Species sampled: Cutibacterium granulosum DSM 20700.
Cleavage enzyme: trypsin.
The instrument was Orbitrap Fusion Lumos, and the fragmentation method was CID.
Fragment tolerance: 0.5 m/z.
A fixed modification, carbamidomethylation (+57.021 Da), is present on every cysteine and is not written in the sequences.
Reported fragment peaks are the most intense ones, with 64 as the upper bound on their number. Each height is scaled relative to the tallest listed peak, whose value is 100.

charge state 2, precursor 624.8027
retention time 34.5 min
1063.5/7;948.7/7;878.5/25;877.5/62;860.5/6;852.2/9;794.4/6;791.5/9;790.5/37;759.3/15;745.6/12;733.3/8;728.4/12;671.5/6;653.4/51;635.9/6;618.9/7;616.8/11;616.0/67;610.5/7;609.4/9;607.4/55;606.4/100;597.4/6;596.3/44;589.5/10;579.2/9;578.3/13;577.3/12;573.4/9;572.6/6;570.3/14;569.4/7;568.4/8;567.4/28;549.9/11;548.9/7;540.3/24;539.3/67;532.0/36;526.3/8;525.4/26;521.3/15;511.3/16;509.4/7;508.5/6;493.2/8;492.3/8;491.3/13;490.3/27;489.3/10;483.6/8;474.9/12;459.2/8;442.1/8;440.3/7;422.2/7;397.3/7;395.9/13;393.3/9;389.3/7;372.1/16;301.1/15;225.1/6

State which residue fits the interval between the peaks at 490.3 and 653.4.
The difference is 163.1, which corresponds to tyrosine (Y), residue mass 163.1.

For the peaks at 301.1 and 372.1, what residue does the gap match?
The observed gap, 71.0, agrees with the residue mass of alanine (A), 71.0.

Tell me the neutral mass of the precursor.
1247.591 Da, found by subtracting 1.00728 from the m/z and multiplying the difference by 2.

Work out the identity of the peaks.
301.1 is b_3, 372.1 is b_4, 389.3 is y_3, 395.9 is y_6++, 459.2 is b_5, 474.9 is y_8++, 490.3 is y_4, 532.0 is y_9++, 567.4 is y_10++, 578.3 is b_6-H2O, 596.3 is b_6, 597.4 is b_6 isotope, 616.0 is precursor-H2O++, 653.4 is y_5, 759.3 is b_7, 790.5 is y_6, 791.5 is y_6 isotope, 877.5 is y_7, 878.5 is y_7 isotope, 948.7 is y_8

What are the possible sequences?
* DANASHYTLTR | very strong

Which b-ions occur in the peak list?
b3, b4, b5, b6 and b7.